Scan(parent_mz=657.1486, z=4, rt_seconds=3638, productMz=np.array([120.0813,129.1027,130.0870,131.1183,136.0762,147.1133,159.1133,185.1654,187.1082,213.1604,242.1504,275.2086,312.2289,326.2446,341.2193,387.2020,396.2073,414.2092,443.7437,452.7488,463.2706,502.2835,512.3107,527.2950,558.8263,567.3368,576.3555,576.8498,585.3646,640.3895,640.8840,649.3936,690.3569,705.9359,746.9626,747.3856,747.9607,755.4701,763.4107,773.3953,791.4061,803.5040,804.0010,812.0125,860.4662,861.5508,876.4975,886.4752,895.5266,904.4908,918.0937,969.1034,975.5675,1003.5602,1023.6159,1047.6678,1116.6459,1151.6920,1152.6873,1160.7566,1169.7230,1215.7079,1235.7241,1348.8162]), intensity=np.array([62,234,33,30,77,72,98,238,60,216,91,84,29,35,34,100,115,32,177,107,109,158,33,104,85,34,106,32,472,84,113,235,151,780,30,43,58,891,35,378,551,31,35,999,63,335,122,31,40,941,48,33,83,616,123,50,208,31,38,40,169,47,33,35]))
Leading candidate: (+42.01)-GASRLYTLVLVLQPQRVLLGMKK (prob. 0.99)
Mods: acetylation on the N-terminus
Calculated monoisotopic mass: 2624.5564 Da
Mass error: +3.4 ppm
Intensity explained: 91%
Source protein: Oxidized purine nucleoside triphosphate hydrolase (NUDT1, P36639)
Measured neutral mass: 2624.565 Da
Residues the ladder does not order: G1-R4, P14-L18, G20-M21
Fragment assignments:
812.0125 y14²⁺
904.4908 b8
755.4701 y13²⁺
705.9359 y12²⁺
1003.5602 b9
791.4061 b7
585.3646 y10²⁺
773.3953 b7-H2O
861.5508 y15²⁺
185.1654 int. LV-CO
649.3936 y11²⁺
129.1027 y1-H2O
213.1604 int. LV
1116.6459 b10
443.7437 b8-H2O²⁺
1169.7230 y10
502.2835 b9²⁺
690.3569 b6
876.4975 a8
396.2073 b7²⁺
640.8840 y11-NH3²⁺
463.2706 y4
452.7488 b8²⁺
576.3555 y5
527.2950 b5
387.2020 b7-H2O²⁺
242.1504 int. LQ
558.8263 b10²⁺
275.2086 y2
975.5675 a9
136.0762 Y immonium
147.1133 y1
918.0937 y16²⁺
1215.7079 b11
1152.6873 y10-NH3
763.4107 a7
326.2446 int. LVL
804.0010 y14-NH3²⁺ M+1
341.2193 int. VLQ
130.0870 y1-NH3
576.8498 y10-NH3²⁺
414.2092 b4
803.5040 y14-NH3²⁺
886.4752 b8-H2O
746.9626 y13-NH3²⁺
312.2289 int. VLV

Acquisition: Organism(s): Homo sapiens. The enzyme used for digestion was trypsin. Tandem mass spectra were obtained by HCD.